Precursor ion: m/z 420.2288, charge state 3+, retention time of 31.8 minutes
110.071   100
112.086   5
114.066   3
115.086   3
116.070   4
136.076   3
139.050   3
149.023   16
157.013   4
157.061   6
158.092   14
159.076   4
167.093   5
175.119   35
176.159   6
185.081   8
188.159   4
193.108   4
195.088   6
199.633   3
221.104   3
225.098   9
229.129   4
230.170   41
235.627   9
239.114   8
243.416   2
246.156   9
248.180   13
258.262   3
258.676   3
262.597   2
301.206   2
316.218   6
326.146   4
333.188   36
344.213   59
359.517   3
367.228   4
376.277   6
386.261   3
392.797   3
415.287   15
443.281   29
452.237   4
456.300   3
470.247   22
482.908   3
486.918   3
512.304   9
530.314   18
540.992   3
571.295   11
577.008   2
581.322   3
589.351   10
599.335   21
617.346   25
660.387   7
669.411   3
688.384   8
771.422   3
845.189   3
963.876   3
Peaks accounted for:
110.071,immonium H
112.086,immonium R-NH3
158.092,y1-NH3
159.076,SA internal
175.119,y1
221.104,TH-H2O internal
225.098,HS internal
229.129,y2-NH3
230.170,intact tag
235.627,y4++
239.114,TH internal
246.156,y2
316.218,a1
326.146,THS internal
333.188,y3
344.213,b1
415.287,a2
443.281,b2
452.237,y4-H2O
470.247,y4
512.304,b3-H2O
530.314,b3
571.295,y5
589.351,a4
599.335,b4-H2O
617.346,b4
660.387,a5
688.384,b5
771.422,b6-H2O
Best candidate: (+229.16)-NVSSATHSAR
Estimated probability: 0.99
Mods: a TMT 6/10/11-plex tag on the N-terminus
Theoretical neutral mass: 1257.6629 Da
Share of listed intensity explained: 78%
Backbone bonds with an ion: 9 of 9
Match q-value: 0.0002
Residues whose order the peaks leave open: none

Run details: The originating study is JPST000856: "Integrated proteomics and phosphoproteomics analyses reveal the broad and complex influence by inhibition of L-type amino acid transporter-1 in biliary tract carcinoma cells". Taxonomy: Homo sapiens. Experimental condition: strain: KKU-213; material: biliary tract cancer cells; extract: whole proteome. The protease here was trypsin. Recorded on Q Exactive.